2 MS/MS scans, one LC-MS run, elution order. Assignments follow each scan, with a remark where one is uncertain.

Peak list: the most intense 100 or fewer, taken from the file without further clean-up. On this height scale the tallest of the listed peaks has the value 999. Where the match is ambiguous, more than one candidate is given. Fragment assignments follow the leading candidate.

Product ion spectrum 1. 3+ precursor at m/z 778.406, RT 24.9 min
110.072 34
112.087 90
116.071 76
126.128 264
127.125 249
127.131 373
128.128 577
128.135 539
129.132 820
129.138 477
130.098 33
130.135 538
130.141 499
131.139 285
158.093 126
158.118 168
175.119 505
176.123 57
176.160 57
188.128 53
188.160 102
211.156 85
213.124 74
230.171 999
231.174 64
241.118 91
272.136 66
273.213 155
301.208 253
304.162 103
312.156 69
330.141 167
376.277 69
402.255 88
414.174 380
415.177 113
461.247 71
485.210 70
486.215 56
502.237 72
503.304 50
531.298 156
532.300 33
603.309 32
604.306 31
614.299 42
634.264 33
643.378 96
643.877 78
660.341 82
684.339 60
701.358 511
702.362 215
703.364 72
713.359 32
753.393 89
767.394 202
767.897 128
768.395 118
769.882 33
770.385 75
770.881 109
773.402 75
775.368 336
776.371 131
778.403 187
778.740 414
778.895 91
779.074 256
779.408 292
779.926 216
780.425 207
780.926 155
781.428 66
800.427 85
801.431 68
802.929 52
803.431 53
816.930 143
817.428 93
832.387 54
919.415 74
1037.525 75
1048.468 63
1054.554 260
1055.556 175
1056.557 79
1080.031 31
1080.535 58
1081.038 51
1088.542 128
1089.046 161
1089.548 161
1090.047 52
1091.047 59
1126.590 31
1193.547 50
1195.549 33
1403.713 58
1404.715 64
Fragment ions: y(1) +R (175.119) | y(4) +ATN (461.247) | y(6) +PE(me) (701.358) | y(7) +V (800.427) | y(9)(2+) +QK(tmt) (643.378) | b(1) +(tmt)-A (301.208) | b(2) +T (402.255) | b(3) +E (531.298) | b(4) +E (660.341) | b(5) +D (775.368) | b(6) +G (832.387) | b(7) +S (919.415) | b(8) +E (1048.468) | b(10)(2+) +QK(tmt) (767.394) | b(11)(2+) +V (816.930) | y(1)-NH3 (158.093) | y(2)-NH3 (272.136) | y(6)-NH3 (684.339) | a(1) (273.213) | a(3) (503.304) | precursor(3+) (778.403) | int. PE(me)-CO (213.124) | int. PE(me) (241.118) | int. PE(me)A (312.156) | immonium R-NH3 (112.087) | tag ion (230.171) | reporter ion (126.128) | reporter ion (127.125) | reporter ion (127.131) | reporter ion (128.128) | reporter ion (128.135) | reporter ion (129.132) | reporter ion (129.138) | reporter ion (130.135) | reporter ion (130.141) | reporter ion (131.139) | y(1) M+1 (176.123) | tag ion M+1 (231.174) | b(3) M+1 (532.300) | y(9)(2+) M+1 (643.877) | y(6) M+1 (702.362) | y(6) M+2 (703.364) | b(10)(2+) M+1 (767.897) | b(10)(2+) M+2 (768.395) | b(5) M+1 (776.371) | precursor(3+) M+1 (778.740) | precursor(3+) M+2 (779.074) | precursor(3+) M+3 (779.408) | y(7) M+1 (801.431) | b(11)(2+) M+1 (817.428)
Top candidate: (tmt)-ATEEDGSEQK(tmt)VPE(me)ATNR (90%)
Formula: C91[13C]8H163N25[15N]2O37
Share of listed intensity explained: 71%
Source protein: Antithrombin-III (Serpinc1, P32261)
Species: Mus musculus

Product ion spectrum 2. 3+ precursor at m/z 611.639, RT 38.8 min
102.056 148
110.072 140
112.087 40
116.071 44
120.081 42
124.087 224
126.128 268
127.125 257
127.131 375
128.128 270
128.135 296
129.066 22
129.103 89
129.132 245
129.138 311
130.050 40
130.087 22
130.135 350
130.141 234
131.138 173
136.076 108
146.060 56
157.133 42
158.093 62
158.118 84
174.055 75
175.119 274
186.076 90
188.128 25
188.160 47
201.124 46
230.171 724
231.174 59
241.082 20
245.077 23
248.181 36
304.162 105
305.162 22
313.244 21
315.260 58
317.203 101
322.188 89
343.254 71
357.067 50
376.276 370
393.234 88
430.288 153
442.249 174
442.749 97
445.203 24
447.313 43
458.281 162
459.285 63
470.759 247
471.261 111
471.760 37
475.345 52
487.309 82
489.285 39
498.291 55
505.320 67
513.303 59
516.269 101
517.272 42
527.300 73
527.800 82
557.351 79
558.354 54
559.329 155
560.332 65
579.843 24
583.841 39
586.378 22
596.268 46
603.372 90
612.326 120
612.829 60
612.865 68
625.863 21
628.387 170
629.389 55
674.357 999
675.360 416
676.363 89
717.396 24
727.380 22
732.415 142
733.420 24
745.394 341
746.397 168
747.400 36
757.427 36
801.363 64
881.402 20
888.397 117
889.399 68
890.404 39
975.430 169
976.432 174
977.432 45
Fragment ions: y(1) +R (175.119) | y(2) +F (322.188) | y(4) +GH (516.269) | y(7) +D(-h2o)TS (801.363) | y(8) +S (888.397) | y(9) +S (975.430) | b(1) +(tmt)-S (317.203) | b(2) +L (430.288) | b(3) +E (559.329) | b(4) +D (674.357) | b(5) +A (745.394) | y(1)-NH3 (158.093) | b(5)-H2O (727.380) | a(5) (717.396) | immonium E (102.056) | immonium H (110.072) | immonium R-NH3 (112.087) | immonium F (120.081) | tag ion (230.171) | reporter ion (126.128) | reporter ion (127.125) | reporter ion (127.131) | reporter ion (128.128) | reporter ion (128.135) | reporter ion (129.132) | reporter ion (129.138) | reporter ion (130.135) | reporter ion (130.141) | reporter ion (131.138) | tag ion M+1 (231.174) | y(4) M+1 (517.272) | b(3) M+1 (560.332) | b(4) M+1 (675.360) | b(4) M+2 (676.363) | b(5) M+1 (746.397) | b(5) M+2 (747.400) | y(8) M+1 (889.399) | y(8) M+2 (890.404) | y(9) M+1 (976.432) | y(9) M+2 (977.432)
Top candidate: (tmt)-SLEDALSSD(-h2o)TSGHFR (80%) / (tmt)-SLEDALSSDT(-h2o)SGHFR (5%)
Too few site-determining ions to place the modification firmly.

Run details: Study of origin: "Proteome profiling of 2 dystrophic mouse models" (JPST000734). Taxon: Mus musculus. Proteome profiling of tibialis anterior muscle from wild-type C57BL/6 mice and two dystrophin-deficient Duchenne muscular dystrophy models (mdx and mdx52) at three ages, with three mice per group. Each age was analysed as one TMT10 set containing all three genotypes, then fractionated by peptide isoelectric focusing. The sample: strain: C57BL/6 background; material: tibialis anterior muscle; health: mixed: healthy and Duchenne muscular dystrophy models; time: 80 weeks of age; multiplexed genotypes: wild type, mdx, mdx52 (3 mice each); fraction: IEF fraction 43. The enzyme used for digestion was trypsin. Precursors were fragmented using HCD; instrument: Q Exactive.